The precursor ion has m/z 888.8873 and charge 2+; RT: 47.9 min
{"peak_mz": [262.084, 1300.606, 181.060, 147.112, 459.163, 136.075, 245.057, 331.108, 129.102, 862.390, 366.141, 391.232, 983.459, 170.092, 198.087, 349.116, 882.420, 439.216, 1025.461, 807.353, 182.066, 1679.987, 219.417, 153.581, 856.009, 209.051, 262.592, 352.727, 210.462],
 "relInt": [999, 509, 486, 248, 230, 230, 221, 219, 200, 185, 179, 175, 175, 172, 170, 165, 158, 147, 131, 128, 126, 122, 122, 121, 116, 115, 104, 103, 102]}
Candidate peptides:
1. NM(ox)SQPGYTGSLADYEK (confidence 90%)
Elemental formula: C75H113N19O29S
Monoisotopic mass: 1775.7672 Da
Precursor mass error: -4.0 ppm
Share of listed intensity explained: 60%
Bonds covered: 7 of 15
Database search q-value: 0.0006
Measured neutral mass: 1775.760 Da
Peak identities:
mz,ion
262.084,b2
1300.606,y12
147.112,y1
459.163,b4-H2O
136.075,imm. Y
245.057,b2-NH3
331.108,b3-H2O
129.102,y1-H2O
983.459,y9
198.087,b2-CH4SO
349.116,b3
882.420,y8
439.216,y3

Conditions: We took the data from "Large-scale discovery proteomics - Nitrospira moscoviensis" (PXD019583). Species: Nitrospira moscoviensis. The sample: run type: fraction series; strain: M-1; genome: NZ_CP011801.1; material: cells; medium: NOB mineral salts medium with nitrite; setting: membrane bioreactor, steady state; extract: soluble protein fraction, high pH reversed-phase fractionated; fraction: high pH fraction 3. For digestion, trypsin was used. MS used: Q Exactive.